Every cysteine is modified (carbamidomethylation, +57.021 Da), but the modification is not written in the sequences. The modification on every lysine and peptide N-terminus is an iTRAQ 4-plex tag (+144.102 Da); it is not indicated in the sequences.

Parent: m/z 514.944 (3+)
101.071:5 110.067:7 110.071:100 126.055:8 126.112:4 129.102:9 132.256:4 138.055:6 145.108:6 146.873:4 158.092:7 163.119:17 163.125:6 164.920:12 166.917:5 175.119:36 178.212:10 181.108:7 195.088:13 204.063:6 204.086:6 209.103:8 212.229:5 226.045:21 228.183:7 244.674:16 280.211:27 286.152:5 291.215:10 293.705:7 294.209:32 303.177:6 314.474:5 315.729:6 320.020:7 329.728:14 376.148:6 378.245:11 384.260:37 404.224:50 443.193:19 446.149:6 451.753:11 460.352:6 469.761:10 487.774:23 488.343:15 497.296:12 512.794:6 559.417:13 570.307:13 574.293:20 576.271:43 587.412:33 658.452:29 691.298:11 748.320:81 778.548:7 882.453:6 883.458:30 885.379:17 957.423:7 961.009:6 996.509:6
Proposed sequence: KAVAHGDGDTQR (very strong)
Theoretical neutral mass: 1541.8154 Da; Residues whose order the peaks leave open: K1-A2
Annotated peaks: 101.071 = Imm-Q; 110.071 = Imm-H; 145.108 = tag ion; 158.092 = y1-NH3+; 175.119 = y1+; 181.108 = int(AH-CO); 195.088 = int(HG); 209.103 = int(AH); 244.674 = b2++; 286.152 = y2-NH3+; 294.209 = b3++; 303.177 = y2+; 329.728 = b4++; 404.224 = y3+; 443.193 = y8++; 460.352 = a2+; 488.343 = b2+; 512.794 = b8++; 559.417 = a3+; 570.307 = b9++; 576.271 = y5+; 587.412 = b3+; 658.452 = b4+; 691.298 = y6+; 748.320 = y7+; 885.379 = y8+

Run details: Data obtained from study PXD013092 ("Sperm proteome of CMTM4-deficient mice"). The specimen is from Mus musculus. The sample: material: sperm; itraq mix: Cmtm4 knockout and wild type. The digesting enzyme was trypsin. The instrument was Q Exactive.